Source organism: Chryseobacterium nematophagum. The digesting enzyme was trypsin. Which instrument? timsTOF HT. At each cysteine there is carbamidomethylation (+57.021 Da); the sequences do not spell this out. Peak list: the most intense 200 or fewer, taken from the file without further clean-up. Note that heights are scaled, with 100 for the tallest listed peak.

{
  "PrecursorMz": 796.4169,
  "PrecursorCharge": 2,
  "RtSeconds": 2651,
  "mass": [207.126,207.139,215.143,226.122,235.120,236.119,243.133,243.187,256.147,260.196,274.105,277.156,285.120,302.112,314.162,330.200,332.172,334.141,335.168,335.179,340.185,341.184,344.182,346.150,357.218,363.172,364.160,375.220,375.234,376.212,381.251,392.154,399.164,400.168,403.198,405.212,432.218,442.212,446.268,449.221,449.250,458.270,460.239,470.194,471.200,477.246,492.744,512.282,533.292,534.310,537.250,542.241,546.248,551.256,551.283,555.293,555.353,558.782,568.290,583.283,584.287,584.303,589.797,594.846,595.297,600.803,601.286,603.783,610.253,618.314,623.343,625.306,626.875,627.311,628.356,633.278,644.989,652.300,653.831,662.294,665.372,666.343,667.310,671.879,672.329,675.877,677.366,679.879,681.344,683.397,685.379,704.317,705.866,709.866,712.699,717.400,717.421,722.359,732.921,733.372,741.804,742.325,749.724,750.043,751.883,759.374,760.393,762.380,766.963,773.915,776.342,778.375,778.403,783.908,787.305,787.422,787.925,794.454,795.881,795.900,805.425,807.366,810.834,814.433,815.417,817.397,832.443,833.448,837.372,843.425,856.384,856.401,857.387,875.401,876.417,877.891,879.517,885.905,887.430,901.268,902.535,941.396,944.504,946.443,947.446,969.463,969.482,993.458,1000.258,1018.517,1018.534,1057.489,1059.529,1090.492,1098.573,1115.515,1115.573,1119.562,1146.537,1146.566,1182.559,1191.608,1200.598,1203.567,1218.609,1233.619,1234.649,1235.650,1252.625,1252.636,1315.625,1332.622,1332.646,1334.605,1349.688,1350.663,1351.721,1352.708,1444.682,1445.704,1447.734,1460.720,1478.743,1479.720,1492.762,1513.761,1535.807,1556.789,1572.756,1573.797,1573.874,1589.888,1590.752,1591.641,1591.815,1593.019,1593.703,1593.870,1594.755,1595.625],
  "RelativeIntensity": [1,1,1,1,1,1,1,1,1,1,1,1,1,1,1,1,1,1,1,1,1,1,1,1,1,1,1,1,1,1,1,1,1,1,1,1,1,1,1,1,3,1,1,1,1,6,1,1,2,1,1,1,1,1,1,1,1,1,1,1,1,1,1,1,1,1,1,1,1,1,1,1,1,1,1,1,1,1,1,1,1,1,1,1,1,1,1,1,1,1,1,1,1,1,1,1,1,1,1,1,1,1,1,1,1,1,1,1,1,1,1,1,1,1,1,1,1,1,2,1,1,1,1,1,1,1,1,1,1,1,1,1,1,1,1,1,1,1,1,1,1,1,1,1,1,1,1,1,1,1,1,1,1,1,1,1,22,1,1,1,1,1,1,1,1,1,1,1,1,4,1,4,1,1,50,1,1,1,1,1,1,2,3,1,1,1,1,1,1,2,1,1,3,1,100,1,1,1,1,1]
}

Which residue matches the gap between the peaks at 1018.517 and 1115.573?
The residue mass of proline (P) is 97.053, which matches the gap of 97.056.

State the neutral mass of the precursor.
Multiplying (m/z − 1.00728) by 2 gives a neutral mass of 1590.819 Da.

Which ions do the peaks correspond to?
  260.196 y2
  375.220 y3
  533.292 y5
  717.421 y7
  832.443 y8
  1018.517 y9
  1115.573 y10
  1252.636 y11
  1349.688 y12
  1478.743 y13
  243.133 b2
  340.185 b3
  477.246 b4
  875.401 b7
  946.443 b8
  1059.529 b9
  1146.566 b10
  1332.622 b12
  1445.704 b13
  357.218 y3-H2O
  814.433 y8-H2O
  815.417 y8-NH3
  618.314 y11-NH3²⁺
  1332.646 y12-NH3
  666.343 y12-H2O²⁺
  1460.720 y13-H2O
  215.143 a2
  449.250 a4
  1591.815 parent
  207.126 internal PH-CO
  235.120 internal PH
  274.105 internal SAD
  302.112 internal WD
  332.172 internal PHP
  346.150 internal EPH-H2O
  364.160 internal EPH
  399.164 internal PWD
  633.278 internal PHPWD
  704.317 internal PHPWDA
  400.168 internal PWD M+1
  833.448 y8 M+1
  947.446 b8 M+1

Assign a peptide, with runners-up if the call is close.
* LEPHPWDALSADLK [99%]